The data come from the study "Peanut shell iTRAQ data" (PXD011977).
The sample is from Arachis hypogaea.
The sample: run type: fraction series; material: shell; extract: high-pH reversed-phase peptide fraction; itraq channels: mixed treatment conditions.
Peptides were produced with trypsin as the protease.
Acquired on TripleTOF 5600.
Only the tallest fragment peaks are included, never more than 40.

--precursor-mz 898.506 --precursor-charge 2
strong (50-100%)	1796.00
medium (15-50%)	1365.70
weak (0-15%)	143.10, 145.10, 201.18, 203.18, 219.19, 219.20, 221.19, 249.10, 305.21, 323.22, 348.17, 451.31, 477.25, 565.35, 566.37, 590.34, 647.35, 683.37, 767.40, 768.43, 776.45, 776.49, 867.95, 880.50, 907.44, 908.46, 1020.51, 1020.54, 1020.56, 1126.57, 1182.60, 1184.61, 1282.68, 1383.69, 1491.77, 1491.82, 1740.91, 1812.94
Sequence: (itraq8)-GDLGMEIPVEK(itraq8) (very high, 99%)
Mods: an iTRAQ 8-plex tag on the N-terminus and an iTRAQ 8-plex tag on K11 | Theoretical neutral mass: 1795.0011 Da | Intensity explained: 14% | Bond coverage: 6 of 10 | Order not fixed by the main ion series: G1-D2, M5-E6, P8-E10
Identified fragments: 451.31 y1; 477.25 b2; 590.34 b3; 647.35 b4; 907.44 b6; 1020.54 b7